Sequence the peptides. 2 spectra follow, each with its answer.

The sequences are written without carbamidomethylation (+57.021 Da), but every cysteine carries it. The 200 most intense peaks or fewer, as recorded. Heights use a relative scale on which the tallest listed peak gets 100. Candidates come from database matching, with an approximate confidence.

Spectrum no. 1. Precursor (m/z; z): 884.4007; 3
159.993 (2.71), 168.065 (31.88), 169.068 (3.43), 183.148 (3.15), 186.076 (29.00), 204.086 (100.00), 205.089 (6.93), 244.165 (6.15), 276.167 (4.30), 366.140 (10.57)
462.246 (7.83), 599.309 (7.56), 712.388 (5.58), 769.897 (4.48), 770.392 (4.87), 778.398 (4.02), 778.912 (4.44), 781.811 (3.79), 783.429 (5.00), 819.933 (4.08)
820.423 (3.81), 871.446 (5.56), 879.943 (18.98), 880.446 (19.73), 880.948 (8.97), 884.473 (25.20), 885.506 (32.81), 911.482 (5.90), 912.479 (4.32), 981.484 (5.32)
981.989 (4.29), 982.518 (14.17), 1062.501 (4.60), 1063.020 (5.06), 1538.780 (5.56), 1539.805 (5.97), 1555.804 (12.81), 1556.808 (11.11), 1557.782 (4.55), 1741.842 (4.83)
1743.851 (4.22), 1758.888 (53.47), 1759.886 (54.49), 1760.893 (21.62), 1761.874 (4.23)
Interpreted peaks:
ox HexNAc: 204.086
Y1 isotope: 1759.886
Y1: 1758.888
ox HexNAc-2H2O: 168.065
ox HexNAc-H2O: 186.076
Y1 2nd isotope: 1760.893
Y1 2+ isotope: 880.446
Y1 2+: 879.943
y8: 982.518
Y0: 1555.804
Y0 isotope: 1556.808
ox HexHexNAc: 366.140
Y1 2+ 2nd isotope: 880.948
y3: 462.246
y4: 599.309
ox HexNAc isotope: 205.089
y7: 911.482
y5: 712.388
Y2 2+: 981.484
y6: 783.429
Y3 2+: 1062.501
y7 isotope: 912.479
y2: 276.167
Y2 2+ isotope: 981.989
Y0 2+: 778.398
ox HexNAc-2H2O isotope: 169.068
Ranked matches:
* SAN(+1095.40)STLAQALHWTR 0.90
Monoisotopic mass: 2650.1869 Da
Backbone bonds with an ion: 7 of 13

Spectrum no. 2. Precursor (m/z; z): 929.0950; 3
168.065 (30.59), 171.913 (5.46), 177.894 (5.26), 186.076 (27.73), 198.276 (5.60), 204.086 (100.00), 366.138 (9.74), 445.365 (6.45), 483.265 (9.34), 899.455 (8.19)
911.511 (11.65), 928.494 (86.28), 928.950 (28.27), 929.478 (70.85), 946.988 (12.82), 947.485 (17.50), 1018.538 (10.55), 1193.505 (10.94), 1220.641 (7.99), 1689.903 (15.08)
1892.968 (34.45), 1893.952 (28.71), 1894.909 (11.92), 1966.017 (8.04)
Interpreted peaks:
ox HexNAc: 204.086
Y1: 1892.968
ox HexNAc-2H2O: 168.065
ox HexNAc-H2O: 186.076
Y1 2+ isotope: 947.485
Y0: 1689.903
Y1 2+: 946.988
y9: 1018.538
ox HexHexNAc: 366.138
y4: 483.265
y11: 1220.641
Ranked matches:
* LEN(+1095.40)ITTGTYTIHAQK 0.90
Monoisotopic mass: 2784.2699 Da
Backbone bonds with an ion: 3 of 14

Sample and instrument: The material is from Homo sapiens. Recorded for this sample: material: retinal pigment epithelium, organelle-enriched fraction; clinical group: no AMD (Minnesota Grading System stage 1). Digestion of the proteins employed trypsin. Measured on Orbitrap Fusion Lumos.